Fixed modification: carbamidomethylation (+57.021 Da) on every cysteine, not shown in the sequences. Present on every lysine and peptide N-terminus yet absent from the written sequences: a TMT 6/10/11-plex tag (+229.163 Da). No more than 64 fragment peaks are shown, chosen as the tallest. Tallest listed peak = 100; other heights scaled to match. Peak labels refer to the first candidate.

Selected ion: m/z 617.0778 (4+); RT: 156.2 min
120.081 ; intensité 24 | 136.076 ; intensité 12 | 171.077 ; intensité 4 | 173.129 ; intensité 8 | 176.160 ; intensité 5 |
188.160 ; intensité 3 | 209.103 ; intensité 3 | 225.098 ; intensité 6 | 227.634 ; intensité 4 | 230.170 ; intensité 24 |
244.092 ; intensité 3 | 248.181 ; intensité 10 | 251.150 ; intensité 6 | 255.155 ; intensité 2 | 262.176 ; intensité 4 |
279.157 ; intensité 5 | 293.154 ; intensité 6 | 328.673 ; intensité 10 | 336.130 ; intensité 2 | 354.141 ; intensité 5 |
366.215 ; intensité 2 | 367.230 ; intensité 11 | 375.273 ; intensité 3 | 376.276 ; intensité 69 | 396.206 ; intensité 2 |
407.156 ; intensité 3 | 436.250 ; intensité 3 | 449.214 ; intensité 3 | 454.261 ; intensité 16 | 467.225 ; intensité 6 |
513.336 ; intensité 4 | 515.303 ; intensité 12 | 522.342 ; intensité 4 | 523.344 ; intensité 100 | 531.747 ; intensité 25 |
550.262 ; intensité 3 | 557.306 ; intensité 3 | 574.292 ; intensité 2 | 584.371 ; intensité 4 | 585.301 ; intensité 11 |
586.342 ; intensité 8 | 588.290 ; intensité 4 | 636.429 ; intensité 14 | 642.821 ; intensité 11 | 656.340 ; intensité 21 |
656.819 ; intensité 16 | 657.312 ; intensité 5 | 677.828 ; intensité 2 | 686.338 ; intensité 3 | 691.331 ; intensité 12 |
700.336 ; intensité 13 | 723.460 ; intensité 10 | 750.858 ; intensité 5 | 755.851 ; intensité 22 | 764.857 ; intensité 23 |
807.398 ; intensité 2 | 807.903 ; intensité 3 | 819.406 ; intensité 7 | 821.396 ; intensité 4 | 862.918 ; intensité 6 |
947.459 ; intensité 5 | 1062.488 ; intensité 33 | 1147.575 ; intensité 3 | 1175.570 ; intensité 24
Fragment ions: 523.34: y(2), 376.28: y(1), 1062.49: b(7), 531.75: b(7)(2+), 120.08: Imm-F, 230.17: tag ion, 1175.57: b(8), 764.86: b(11)(2+), 755.85: b(11)-H2O(2+), 656.34: b(4), 454.26: b(2), 656.82: b(9)(2+), 636.43: y(3), 700.34: b(10)(2+), 136.08: Imm-Y, 691.33: b(10)-H2O(2+), 585.30: b(3), 367.23: b(1), 723.46: y(4), 328.67: b(4)(2+), 819.41: b(5), 467.23: b(10)(3+), 293.15: b(3)(2+), 225.10: internal-HS, 862.92: b(13)-H2O(2+), 251.15: internal-LH, 947.46: b(6), 354.14: internal-HSE, 821.40: b(12)(2+), 227.63: b(2)(2+), 588.29: b(8)(2+), 262.18: y(2)(2+), 407.16: internal-YQD, 436.25: b(2)-H2O, 1147.58: a(8), 244.09: internal-QD, 557.31: a(3), 336.13: internal-HSE-H2O
Best match: HSMAYQDLHSEITSLFK
Match confidence: 99%
Modified residues: only the fixed ones
Elemental formula: C105[13C]8H175N25[15N]2O32S
Precursor mass error: -0.2 ppm
Backbone bonds with an ion: 16 of 16
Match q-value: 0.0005
Taxon: Homo sapiens
Order taken from the database: none

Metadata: Taxonomy: Homo sapiens. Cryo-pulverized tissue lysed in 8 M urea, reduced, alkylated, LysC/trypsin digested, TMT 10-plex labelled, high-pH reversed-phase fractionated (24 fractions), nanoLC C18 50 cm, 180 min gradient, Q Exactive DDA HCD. Digestion enzyme: trypsin. The spectra come from Q Exactive, and fragmentation was by HCD.